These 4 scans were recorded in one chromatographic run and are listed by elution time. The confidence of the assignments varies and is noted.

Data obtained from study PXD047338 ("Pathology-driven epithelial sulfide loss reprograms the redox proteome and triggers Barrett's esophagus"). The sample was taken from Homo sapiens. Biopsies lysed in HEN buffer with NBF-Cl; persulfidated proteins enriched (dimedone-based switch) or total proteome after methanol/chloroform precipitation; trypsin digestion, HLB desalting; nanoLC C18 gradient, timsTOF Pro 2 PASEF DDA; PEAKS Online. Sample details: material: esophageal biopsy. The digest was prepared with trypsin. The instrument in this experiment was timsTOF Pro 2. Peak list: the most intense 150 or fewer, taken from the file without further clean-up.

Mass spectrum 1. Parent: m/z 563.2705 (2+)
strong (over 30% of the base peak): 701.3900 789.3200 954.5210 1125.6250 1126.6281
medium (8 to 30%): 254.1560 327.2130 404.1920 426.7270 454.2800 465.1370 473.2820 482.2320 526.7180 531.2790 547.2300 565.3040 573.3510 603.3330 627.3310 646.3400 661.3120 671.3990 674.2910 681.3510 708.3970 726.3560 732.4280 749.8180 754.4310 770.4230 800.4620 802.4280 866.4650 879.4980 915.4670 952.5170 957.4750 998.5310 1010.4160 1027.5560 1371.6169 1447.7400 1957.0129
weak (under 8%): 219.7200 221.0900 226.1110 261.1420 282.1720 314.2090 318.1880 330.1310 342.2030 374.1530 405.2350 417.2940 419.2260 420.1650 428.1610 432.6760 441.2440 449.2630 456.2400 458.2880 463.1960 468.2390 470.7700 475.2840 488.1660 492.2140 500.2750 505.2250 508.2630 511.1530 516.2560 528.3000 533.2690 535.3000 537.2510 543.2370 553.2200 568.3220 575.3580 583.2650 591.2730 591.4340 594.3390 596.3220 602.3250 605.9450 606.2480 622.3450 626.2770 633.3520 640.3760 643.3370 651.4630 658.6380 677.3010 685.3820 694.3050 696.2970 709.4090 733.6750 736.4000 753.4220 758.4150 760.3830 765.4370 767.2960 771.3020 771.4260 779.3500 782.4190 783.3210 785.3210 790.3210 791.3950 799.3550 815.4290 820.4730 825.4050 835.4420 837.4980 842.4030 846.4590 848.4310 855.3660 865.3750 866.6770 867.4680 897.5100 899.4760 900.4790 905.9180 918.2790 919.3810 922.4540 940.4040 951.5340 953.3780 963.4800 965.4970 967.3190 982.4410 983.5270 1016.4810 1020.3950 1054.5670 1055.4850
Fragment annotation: nothing assigned
Ranking: unassigned

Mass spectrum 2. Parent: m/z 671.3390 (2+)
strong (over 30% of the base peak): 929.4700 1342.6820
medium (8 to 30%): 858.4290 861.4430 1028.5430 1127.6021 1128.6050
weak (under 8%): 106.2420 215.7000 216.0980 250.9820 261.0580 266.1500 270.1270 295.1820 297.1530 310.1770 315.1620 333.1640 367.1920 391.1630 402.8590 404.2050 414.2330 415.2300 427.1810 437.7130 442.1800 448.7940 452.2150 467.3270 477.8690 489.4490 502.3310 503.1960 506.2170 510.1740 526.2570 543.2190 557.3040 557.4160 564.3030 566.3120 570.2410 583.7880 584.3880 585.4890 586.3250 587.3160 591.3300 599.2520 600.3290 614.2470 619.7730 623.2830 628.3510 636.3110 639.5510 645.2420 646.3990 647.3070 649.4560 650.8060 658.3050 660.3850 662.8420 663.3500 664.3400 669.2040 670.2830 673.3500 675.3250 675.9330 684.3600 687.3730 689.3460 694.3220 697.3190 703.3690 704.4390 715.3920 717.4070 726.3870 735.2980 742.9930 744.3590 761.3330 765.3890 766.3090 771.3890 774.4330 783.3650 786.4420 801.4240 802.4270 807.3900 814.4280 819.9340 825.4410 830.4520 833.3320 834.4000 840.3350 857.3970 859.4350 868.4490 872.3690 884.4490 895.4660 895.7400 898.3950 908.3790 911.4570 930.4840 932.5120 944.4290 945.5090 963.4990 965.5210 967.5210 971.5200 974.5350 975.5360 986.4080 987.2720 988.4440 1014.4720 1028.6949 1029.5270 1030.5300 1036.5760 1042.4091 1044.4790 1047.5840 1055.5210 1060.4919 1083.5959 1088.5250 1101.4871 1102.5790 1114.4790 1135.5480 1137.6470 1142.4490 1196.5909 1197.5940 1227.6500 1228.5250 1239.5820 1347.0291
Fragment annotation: nothing assigned
Ranking: no reliable match

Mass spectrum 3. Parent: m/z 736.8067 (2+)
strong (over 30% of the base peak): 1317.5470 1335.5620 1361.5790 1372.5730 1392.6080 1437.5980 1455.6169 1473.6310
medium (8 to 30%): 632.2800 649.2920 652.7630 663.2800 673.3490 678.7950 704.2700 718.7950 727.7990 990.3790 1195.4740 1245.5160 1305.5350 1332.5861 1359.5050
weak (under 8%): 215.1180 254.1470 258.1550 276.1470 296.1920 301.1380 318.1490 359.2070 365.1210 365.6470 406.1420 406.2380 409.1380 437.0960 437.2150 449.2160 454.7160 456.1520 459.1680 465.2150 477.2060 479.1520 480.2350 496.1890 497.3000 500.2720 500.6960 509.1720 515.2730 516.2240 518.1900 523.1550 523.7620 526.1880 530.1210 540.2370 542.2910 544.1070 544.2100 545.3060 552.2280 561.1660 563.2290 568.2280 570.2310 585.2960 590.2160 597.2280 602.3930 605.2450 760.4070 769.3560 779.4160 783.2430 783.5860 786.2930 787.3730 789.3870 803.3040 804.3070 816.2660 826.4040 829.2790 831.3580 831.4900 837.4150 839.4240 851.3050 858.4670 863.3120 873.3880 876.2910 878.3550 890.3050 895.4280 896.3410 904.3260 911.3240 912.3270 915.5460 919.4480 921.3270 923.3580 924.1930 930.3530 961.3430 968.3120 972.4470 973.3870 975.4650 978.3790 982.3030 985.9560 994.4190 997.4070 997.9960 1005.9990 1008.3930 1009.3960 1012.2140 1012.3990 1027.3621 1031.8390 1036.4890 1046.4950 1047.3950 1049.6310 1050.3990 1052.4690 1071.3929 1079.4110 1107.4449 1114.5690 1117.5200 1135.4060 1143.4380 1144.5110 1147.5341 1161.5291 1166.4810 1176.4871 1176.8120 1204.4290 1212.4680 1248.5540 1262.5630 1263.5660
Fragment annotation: nothing assigned
Ranking: not identified

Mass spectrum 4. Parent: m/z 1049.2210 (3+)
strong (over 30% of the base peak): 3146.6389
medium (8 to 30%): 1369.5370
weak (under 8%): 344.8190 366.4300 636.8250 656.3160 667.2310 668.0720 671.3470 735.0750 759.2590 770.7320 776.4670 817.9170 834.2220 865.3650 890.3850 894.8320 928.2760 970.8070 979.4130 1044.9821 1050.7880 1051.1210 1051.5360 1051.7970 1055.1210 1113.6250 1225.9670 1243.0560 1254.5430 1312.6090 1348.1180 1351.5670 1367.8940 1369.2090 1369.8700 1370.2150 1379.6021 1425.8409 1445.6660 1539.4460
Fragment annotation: nothing assigned
Ranking: no confident match